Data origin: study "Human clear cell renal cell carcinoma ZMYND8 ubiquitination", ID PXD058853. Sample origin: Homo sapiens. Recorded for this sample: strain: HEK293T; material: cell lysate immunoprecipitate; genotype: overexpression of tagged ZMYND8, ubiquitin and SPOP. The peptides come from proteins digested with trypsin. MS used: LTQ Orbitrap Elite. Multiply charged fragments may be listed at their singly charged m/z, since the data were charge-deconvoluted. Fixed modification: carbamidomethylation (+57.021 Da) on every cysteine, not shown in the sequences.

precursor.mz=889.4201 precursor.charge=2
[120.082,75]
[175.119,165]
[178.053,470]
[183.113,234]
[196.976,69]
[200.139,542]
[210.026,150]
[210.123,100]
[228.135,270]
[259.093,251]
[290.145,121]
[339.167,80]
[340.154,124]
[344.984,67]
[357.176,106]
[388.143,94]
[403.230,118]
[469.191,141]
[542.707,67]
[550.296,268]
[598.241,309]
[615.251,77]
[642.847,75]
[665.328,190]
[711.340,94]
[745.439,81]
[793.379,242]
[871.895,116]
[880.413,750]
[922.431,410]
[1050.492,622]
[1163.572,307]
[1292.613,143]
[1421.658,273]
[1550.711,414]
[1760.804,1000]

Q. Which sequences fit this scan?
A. {"QVEEELQEQDFLDR": "strong"}

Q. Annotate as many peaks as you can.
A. immonium F (120.082); y1 (175.119); a2 (200.139); b2-H2O (210.123); b2 (228.135); internal-EE (259.093); y2 (290.145); b3-H2O (339.167); b3-NH3 (340.154); b3 (357.176); y3 (403.230); b4-NH3 (469.191); y4 (550.296); b5-NH3 (598.241); b5 (615.251); y5 (665.328); y11^2+ (711.340); y6 (793.379); p-H2O^2+ (880.413); y7 (922.431); y8 (1050.492); y9 (1163.572); y10 (1292.613); y11 (1421.658); y12 (1550.711)